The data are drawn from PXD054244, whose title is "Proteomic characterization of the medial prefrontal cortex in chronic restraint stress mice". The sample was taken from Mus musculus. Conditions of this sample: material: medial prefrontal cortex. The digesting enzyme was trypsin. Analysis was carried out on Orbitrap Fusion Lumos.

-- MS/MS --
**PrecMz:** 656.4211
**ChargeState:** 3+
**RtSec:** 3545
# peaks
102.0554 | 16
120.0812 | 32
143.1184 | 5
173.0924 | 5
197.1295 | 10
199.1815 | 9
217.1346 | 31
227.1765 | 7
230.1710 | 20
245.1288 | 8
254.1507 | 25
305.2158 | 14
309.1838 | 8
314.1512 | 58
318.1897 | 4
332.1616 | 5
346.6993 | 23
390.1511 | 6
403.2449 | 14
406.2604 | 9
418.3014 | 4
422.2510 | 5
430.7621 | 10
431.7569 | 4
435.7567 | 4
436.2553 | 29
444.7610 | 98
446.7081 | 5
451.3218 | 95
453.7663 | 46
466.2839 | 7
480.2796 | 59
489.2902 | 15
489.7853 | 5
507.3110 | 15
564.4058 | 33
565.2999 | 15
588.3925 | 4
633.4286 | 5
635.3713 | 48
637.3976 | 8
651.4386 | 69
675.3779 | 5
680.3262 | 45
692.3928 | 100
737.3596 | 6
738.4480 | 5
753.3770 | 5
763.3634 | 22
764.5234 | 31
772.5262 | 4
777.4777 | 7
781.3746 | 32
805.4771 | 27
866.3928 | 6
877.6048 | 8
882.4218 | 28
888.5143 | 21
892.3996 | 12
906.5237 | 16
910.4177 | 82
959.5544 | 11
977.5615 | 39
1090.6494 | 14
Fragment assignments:
m/z 451.3218: y1
m/z 564.4058: y2
m/z 651.4386: y3
m/z 764.5234: y4
m/z 877.6048: y5
m/z 406.2604: b1
m/z 507.3110: b2
m/z 635.3713: b3
m/z 692.3928: b4
m/z 805.4771: b5
m/z 906.5237: b6
m/z 977.5615: b7
m/z 1090.6494: b8
m/z 633.4286: y3-H2O
m/z 888.5143: b6-H2O
m/z 959.5544: b7-H2O
m/z 777.4777: a5
m/z 305.2158: whole tag
Peptide call: (+304.21)-TTQGLTALLLSLK(+304.21) - near certain
Modified residues: a TMTpro tag on the N-terminus and a TMTpro tag on K13
Chemical formula: C77[13C]14H161N17[15N]4O25
Share of listed intensity explained: 40%
Bonds covered: 12 of 12
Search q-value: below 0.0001
Protein: Vacuolar protein sorting-associated protein 45 (Vps45, P97390)
Measured neutral mass: 1966.241 Da
Residues the ladder does not order: none